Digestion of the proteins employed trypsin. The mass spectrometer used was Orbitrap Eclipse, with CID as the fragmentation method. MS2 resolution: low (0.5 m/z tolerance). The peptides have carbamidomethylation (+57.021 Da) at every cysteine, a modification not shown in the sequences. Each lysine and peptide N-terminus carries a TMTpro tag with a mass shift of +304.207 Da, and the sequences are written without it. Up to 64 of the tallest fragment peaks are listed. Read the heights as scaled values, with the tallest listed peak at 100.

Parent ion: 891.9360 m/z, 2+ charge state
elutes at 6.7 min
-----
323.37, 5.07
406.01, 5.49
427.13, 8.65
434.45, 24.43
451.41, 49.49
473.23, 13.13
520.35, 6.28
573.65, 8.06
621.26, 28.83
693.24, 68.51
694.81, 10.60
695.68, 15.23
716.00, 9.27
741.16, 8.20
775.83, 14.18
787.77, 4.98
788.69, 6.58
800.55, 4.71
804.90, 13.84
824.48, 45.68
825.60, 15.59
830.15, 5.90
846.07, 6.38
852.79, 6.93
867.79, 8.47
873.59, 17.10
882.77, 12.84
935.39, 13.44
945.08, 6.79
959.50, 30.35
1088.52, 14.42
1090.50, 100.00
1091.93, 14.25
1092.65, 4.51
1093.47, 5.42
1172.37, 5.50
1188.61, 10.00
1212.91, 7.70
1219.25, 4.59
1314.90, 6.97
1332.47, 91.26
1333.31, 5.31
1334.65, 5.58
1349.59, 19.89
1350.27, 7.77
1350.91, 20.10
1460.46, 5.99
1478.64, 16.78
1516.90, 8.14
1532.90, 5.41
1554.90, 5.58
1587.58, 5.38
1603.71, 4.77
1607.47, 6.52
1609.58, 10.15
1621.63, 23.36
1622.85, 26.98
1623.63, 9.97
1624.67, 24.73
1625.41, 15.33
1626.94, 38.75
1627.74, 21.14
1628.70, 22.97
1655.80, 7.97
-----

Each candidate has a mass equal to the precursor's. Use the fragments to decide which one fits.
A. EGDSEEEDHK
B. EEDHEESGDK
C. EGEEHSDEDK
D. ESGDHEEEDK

Answer: D
b and y ion matches: 6 for A, 4 for B, 6 for C and 11 for D.

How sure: very strong, 99%
Fragment assignments: 434.45 = b_1 or y_1-NH3; 451.41 = y_1; 693.24 = b_4; 695.68 = y_3; 824.48 = y_4; 825.60 = y_4 13C; 882.77 = prec-H2O^2; 935.39 = y_5-H2O; 959.50 = b_6; 1088.52 = b_7; 1090.50 = y_6; 1188.61 = y_7-NH3; 1332.47 = b_9; 1333.31 = b_9 13C; 1349.59 = y_9